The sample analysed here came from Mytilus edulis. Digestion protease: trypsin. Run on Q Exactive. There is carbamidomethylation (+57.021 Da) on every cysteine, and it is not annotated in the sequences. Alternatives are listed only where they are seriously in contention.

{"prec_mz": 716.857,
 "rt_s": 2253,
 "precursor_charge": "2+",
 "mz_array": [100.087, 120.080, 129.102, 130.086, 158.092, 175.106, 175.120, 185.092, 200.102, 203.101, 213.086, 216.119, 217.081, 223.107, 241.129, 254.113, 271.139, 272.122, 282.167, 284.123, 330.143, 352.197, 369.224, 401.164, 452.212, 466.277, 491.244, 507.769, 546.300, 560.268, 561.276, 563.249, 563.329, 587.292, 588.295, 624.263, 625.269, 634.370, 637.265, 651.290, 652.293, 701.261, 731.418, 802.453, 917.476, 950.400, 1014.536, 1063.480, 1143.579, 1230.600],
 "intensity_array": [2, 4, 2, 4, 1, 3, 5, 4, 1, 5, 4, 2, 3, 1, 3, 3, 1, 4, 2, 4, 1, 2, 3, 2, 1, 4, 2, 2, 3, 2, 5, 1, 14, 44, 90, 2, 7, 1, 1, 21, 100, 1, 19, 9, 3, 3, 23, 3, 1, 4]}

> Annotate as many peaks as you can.
ion	m/z
y1 +R	175.120
y3 +PP	369.224
y4 +P	466.277
y5 +P	563.329
y6 +A	634.370
y7 +P	731.418
y8 +A	802.453
y9 +D	917.476
y10 +P	1014.536
y10++	507.769
y11 +E	1143.579
y12 +S	1230.600
b2 +TT	203.101
y1-NH3	158.092
y3-NH3	352.197
y5-NH3	546.300
b2-H2O	185.092
b3-H2O	272.122
b4-H2O	401.164
a2	175.106
int PDA	284.123
int PDAPA	452.212

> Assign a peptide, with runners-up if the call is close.
TTSEPDAPAPPPPR 0.99

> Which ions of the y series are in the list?
y1, y3, y4, y5, y6, y7, y8, y9, y10, y11 and y12.

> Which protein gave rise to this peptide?
SAM domain-containing protein (MEDL_4681, A0A8S3PYR3), residues 314 to 327.

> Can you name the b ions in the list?
b2.

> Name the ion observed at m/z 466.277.
What appears at m/z 466.277 is y4, namely the last 4 residues (PPPR), charge 1+.